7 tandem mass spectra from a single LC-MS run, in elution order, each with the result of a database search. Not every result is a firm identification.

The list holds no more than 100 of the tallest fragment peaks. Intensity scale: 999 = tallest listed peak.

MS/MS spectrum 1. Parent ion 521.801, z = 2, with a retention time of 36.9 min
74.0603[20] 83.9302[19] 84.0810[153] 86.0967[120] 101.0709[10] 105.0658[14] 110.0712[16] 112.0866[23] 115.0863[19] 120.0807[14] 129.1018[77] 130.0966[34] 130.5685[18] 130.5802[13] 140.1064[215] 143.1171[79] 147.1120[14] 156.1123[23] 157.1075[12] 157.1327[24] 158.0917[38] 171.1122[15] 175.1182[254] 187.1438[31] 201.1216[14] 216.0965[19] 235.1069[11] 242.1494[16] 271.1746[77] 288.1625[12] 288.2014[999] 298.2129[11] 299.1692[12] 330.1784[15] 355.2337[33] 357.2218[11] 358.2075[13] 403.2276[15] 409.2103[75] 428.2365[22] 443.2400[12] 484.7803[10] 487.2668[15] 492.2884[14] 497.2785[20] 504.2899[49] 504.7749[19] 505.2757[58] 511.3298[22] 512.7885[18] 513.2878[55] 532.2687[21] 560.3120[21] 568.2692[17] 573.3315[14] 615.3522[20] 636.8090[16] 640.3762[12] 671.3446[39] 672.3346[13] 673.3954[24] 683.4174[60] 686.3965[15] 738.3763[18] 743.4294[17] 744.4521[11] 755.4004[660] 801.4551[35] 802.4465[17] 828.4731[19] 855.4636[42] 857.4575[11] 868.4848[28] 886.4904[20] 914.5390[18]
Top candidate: GLK[Propionyl]REDLR
Confidence: 90%
Species: Homo sapiens
What each peak is:
| m/z | ion |
|---|---|
| 86.10 | L/I immonium |
| 112.09 | R-NH3 immonium |
| 143.12 | a2 |
| 157.11 | y1-H2O |
| 158.09 | y1-NH3 |
| 171.11 | b2 |
| 175.12 | y1 |
| 271.17 | y2-NH3 |
| 288.20 | y2 |
| 298.21 | int LK[Propionyl] |
| 355.23 | b3 |
| 403.23 | y3 |
| 428.24 | y6-NH3^2+ |
| 484.78 | y7-NH3^2+ |
| 511.33 | b4 |
| 513.29 | precursor-NH3^2+ |
| 532.27 | y4 |
| 640.38 | b5 |
| 671.34 | y5-NH3 |
| 738.38 | b6-NH3 |
| 755.40 | b6 |
| 855.46 | y6-NH3 |
| 868.48 | b7 |

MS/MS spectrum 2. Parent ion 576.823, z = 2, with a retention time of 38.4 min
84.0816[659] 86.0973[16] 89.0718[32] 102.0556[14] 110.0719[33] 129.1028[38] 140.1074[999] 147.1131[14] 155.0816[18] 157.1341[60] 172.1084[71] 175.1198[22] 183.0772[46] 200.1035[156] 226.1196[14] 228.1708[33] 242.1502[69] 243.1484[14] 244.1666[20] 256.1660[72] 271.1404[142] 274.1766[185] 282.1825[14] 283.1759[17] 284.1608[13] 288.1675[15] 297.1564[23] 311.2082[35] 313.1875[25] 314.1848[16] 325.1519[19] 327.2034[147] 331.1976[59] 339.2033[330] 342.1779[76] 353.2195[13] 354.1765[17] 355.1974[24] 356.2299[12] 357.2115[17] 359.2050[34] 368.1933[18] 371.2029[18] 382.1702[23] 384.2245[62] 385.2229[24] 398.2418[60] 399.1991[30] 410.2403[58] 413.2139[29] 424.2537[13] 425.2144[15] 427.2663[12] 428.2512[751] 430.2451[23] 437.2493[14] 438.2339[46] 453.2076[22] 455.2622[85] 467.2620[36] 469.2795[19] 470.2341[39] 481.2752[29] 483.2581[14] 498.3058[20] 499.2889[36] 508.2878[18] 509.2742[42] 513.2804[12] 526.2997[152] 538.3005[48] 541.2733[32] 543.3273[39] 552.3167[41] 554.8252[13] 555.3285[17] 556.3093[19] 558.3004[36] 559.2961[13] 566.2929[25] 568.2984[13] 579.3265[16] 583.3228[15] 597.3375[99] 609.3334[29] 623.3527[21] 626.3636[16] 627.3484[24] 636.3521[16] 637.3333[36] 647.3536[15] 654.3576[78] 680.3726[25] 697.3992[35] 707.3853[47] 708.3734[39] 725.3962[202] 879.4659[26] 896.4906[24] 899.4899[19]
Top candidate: AQAAK[Propionyl]AGAPGK[Propionyl]A
Confidence: 90%
Species: Homo sapiens
What each peak is:
| m/z | ion |
|---|---|
| 172.11 | a2 |
| 183.08 | b2-NH3 |
| 200.10 | b2 |
| 226.12 | int GAP |
| 243.15 | a3 |
| 256.17 | y2-H2O |
| 271.14 | b3 |
| 274.18 | y2 |
| 297.16 | int AGAP |
| 313.19 | y3-H2O |
| 314.18 | a4 |
| 325.15 | b4-NH3 |
| 327.20 | int AAK[Propionyl] |
| 331.20 | y3 |
| 339.20 | int PGK[Propionyl] |
| 342.18 | b4 |
| 384.22 | int AK[Propionyl]AG |
| 398.24 | int AAK[Propionyl]A |
| 410.24 | y4-H2O |
| 428.25 | y4 |
| 455.26 | int QAAK[Propionyl] |
| 498.31 | a5 |
| 499.29 | y5 |
| 508.29 | b5-H2O |
| 509.27 | b5-NH3 |
| 526.30 | b5 |
| 556.31 | y6 |
| 579.33 | b6-H2O |
| 597.34 | b6 |
| 626.36 | a7 |
| 627.35 | y7 |
| 636.35 | b7-H2O |
| 637.33 | b7-NH3 |
| 654.36 | b7 |
| 697.40 | a8 |
| 707.39 | b8-H2O |
| 708.37 | b8-NH3 |
| 725.40 | b8 |
| 879.47 | b10 |

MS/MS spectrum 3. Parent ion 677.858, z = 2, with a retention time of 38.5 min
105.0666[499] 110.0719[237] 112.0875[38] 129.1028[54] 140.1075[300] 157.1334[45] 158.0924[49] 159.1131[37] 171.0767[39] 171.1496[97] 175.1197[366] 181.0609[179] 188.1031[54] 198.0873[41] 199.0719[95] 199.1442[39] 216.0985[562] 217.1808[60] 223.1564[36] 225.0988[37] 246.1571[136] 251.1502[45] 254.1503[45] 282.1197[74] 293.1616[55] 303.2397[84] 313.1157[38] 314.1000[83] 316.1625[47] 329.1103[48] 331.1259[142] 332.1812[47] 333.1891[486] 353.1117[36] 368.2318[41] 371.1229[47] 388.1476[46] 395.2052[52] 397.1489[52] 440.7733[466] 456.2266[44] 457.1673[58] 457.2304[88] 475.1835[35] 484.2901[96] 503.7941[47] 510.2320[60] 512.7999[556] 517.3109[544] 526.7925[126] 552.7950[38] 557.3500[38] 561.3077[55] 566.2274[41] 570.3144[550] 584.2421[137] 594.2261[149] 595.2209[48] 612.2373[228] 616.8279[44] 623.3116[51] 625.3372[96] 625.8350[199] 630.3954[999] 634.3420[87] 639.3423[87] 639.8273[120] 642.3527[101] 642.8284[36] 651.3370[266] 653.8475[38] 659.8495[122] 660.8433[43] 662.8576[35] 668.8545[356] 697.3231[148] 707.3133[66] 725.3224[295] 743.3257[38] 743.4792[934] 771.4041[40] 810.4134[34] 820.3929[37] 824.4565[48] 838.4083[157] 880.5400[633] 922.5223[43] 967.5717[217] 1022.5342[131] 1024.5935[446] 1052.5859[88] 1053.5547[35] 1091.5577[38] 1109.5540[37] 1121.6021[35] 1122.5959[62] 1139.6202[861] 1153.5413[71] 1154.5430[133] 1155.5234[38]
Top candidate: SQDGSHLLK[Propionyl]SAR
Confidence: 90%
Species: Homo sapiens
What each peak is:
| m/z | ion |
|---|---|
| 110.07 | H immonium |
| 112.09 | R-NH3 immonium |
| 158.09 | y1-NH3 |
| 175.12 | y1 |
| 188.10 | a2 |
| 198.09 | b2-H2O |
| 199.07 | b2-NH3 |
| 216.10 | b2 |
| 223.16 | int HL-CO |
| 225.10 | int SH |
| 246.16 | y2 |
| 251.15 | int HL |
| 282.12 | int GSH |
| 313.12 | b3-H2O |
| 314.10 | b3-NH3 |
| 316.16 | y3-NH3 |
| 331.13 | b3 |
| 333.19 | y3 |
| 371.12 | b4-NH3 |
| 388.15 | b4 |
| 395.21 | int GSHL |
| 397.15 | int DGSH |
| 440.77 | y7^2+ |
| 457.17 | b5-H2O |
| 475.18 | b5 |
| 484.29 | y8^2+ |
| 503.79 | y9-H2O^2+ |
| 512.80 | y9^2+ |
| 517.31 | y4 |
| 561.31 | y10-H2O^2+ |
| 570.31 | y10^2+ |
| 584.24 | a6 |
| 594.23 | b6-H2O |
| 612.24 | b6 |
| 625.34 | y11-H2O^2+ |
| 625.84 | y11-NH3^2+ |
| 630.40 | y5 |
| 634.34 | y11^2+ |
| 668.85 | precursor-H2O^2+ |
| 707.31 | b7-H2O |
| 725.32 | b7 |
| 743.48 | y6 |
| 810.41 | a8 |
| 820.39 | b8-H2O |
| 838.41 | b8 |
| 880.54 | y7 |
| 967.57 | y8 |
| 1022.53 | b9 |
| 1024.59 | y9 |
| 1091.56 | b10-H2O |
| 1109.55 | b10 |
| 1121.60 | y10-H2O |
| 1122.60 | y10-NH3 |
| 1139.62 | y10 |

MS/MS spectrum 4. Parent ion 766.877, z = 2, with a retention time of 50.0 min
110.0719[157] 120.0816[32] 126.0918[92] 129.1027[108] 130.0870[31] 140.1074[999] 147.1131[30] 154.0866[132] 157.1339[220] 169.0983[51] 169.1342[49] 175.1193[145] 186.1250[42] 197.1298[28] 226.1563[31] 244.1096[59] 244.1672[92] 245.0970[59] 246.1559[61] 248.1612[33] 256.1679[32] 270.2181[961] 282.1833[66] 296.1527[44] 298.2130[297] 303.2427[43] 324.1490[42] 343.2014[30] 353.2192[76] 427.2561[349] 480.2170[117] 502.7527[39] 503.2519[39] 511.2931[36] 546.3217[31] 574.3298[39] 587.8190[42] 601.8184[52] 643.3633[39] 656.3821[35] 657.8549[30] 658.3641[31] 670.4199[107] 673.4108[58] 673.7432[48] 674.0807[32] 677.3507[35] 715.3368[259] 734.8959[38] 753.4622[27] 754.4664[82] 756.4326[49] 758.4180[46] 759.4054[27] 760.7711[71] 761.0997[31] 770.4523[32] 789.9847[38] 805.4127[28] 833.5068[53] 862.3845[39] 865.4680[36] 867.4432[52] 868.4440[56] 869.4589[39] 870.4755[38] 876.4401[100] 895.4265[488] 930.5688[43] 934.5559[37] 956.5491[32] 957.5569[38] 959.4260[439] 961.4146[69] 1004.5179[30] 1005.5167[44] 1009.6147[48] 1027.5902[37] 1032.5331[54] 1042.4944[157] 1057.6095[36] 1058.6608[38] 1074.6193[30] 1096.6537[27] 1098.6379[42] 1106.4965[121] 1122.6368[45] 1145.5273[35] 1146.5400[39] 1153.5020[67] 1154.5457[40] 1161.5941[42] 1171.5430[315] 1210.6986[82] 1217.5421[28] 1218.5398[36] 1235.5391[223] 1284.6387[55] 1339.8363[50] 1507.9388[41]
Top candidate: K[Propionyl]IEFPM[Oxidation]PNEEAR
Confidence: 90%
Species: Homo sapiens
What each peak is:
| m/z | ion |
|---|---|
| 120.08 | F immonium |
| 157.13 | a1 |
| 175.12 | y1 |
| 246.16 | y2 |
| 270.22 | a2 |
| 298.21 | b2 |
| 427.26 | b3 |
| 480.22 | y8^2+ |
| 574.33 | b4 |
| 715.34 | y6 |
| 895.43 | y8-CH4SO |
| 959.43 | y8 |
| 1042.49 | y9-CH4SO |
| 1106.50 | y9 |
| 1171.54 | y10-CH4SO |
| 1235.54 | y10 |

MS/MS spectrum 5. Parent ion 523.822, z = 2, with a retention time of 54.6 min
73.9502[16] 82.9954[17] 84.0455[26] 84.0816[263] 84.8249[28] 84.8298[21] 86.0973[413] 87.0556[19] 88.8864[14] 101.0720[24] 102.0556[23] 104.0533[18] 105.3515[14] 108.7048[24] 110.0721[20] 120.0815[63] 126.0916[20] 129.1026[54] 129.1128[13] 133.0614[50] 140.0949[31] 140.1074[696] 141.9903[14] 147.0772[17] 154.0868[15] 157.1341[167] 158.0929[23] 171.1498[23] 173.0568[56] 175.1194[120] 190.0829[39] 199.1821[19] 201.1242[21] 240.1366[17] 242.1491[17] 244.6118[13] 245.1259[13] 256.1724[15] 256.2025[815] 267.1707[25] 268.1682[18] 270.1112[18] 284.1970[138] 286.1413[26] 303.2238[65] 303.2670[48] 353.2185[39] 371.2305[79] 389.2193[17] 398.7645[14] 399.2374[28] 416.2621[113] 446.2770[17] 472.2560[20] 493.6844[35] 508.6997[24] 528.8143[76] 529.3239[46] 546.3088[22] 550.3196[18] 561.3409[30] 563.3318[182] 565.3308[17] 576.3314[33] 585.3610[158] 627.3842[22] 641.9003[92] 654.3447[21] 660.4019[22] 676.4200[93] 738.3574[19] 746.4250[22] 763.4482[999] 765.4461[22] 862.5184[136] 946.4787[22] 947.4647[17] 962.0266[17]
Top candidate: K[Propionyl]VSLFGK[Propionyl]R
Confidence: 85%
Runners-up: none of these, 15%
Species: Homo sapiens
What each peak is:
| m/z | ion |
|---|---|
| 86.10 | L/I immonium |
| 120.08 | F immonium |
| 129.11 | R immonium |
| 157.13 | a1 |
| 158.09 | y1-NH3 |
| 175.12 | y1 |
| 201.12 | int SL |
| 242.15 | int GK[Propionyl] |
| 256.20 | a2 |
| 267.17 | b2-NH3 |
| 284.20 | b2 |
| 353.22 | b3-H2O |
| 371.23 | b3 |
| 389.22 | int FGK[Propionyl] |
| 399.24 | y3-NH3 |
| 416.26 | y3 |
| 546.31 | y4-NH3 |
| 563.33 | y4 |
| 676.42 | y5 |
| 746.43 | y6-NH3 |
| 763.45 | y6 |
| 862.52 | y7 |

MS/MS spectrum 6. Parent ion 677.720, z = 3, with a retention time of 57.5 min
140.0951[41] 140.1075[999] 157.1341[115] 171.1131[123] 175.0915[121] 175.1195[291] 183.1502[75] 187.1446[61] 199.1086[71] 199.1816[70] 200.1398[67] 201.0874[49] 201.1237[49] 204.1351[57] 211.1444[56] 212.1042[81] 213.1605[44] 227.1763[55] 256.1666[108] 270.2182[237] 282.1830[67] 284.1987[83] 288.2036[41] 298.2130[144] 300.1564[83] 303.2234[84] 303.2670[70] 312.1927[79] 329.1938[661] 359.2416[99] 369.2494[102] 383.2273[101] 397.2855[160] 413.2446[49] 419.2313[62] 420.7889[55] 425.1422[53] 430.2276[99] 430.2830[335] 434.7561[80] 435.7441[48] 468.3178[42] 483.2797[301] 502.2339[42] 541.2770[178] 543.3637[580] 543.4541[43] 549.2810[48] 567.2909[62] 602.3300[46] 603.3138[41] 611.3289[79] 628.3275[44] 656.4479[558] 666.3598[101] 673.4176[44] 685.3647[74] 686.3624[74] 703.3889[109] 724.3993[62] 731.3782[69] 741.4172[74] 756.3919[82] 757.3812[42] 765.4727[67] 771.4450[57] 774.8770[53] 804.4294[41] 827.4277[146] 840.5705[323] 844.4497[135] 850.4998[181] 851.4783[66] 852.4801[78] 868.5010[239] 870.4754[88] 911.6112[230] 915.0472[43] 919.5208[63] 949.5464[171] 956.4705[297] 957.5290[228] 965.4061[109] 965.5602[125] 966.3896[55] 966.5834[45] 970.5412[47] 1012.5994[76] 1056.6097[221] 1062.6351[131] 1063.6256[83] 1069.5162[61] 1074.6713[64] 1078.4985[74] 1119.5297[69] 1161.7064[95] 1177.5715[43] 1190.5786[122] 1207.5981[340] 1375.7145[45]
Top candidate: ILSAENIPNLPPGGGLAGK[Propionyl]R as its M+1 isotope
Confidence: 40%
Runners-up: none of these, 60%
What each peak is:
| m/z | ion |
|---|---|
| 175.12 | y1 |
| 199.18 | a2 |
| 227.18 | b2 |
| 359.24 | y2 |
| 434.76 | y9^2+ |
| 483.28 | y10^2+ |
| 628.33 | b6 |
| 724.40 | b7-NH3 |
| 741.42 | b7 |
| 771.45 | y8 |
| 851.48 | y9-NH3 |
| 852.48 | y9-NH3 iso1 |
| 868.50 | y9 |
| 919.52 | b19-H2O^2+ |
| 965.56 | y10 |

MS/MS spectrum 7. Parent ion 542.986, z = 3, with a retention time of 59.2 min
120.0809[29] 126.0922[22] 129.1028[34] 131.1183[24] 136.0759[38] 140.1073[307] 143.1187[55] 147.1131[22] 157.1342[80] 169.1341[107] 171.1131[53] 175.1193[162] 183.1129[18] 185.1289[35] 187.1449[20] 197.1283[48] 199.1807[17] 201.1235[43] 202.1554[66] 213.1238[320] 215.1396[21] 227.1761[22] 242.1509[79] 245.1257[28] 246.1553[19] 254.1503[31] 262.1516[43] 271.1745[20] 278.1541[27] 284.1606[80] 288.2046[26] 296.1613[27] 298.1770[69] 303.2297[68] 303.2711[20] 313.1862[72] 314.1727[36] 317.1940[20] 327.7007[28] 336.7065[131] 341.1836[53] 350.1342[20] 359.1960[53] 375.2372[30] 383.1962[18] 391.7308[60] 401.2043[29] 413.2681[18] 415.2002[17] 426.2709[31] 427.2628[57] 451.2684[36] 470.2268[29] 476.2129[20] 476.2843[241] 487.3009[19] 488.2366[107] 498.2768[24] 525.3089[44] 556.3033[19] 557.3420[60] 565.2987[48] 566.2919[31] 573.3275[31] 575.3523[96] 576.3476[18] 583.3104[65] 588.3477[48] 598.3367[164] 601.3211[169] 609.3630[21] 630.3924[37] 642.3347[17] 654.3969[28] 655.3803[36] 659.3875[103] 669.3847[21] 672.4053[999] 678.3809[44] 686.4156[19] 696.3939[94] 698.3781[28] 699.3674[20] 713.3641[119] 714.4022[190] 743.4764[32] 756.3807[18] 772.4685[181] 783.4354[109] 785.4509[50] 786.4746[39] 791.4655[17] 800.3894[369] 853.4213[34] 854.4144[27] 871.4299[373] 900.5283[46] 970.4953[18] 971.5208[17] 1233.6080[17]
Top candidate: SSK[Propionyl]ELLLQPVTISR
Confidence: 90%
Species: Homo sapiens
What each peak is:
| m/z | ion |
|---|---|
| 175.12 | y1 |
| 245.13 | y2-NH3 |
| 262.15 | y2 |
| 298.18 | int PVT |
| 327.70 | y6-H2O^2+ |
| 336.71 | y6^2+ |
| 341.18 | b3-H2O |
| 359.20 | b3 |
| 375.24 | y3 |
| 383.20 | int SK[Propionyl]E-H2O |
| 391.73 | y7-H2O^2+ |
| 401.20 | int SK[Propionyl]E |
| 470.23 | b4-H2O |
| 476.28 | y4 |
| 488.24 | b4 |
| 557.34 | y5-H2O |
| 573.33 | a5 |
| 575.35 | y5 |
| 583.31 | b5-H2O |
| 601.32 | b5 |
| 654.40 | y6-H2O |
| 655.38 | y6-NH3 |
| 672.41 | y6 |
| 696.39 | b6-H2O |
| 714.40 | b6 |
| 783.44 | y7-NH3 |

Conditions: The material is from Homo sapiens. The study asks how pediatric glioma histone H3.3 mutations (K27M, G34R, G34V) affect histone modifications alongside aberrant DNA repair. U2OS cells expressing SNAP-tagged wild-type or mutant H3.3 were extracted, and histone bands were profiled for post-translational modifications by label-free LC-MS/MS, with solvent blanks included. Experimental condition: strain: U2OS; material: cells (histone gel bands from total extract). The proteins had been digested by trypsin. Precursors were fragmented using HCD; instrument: Q Exactive HF.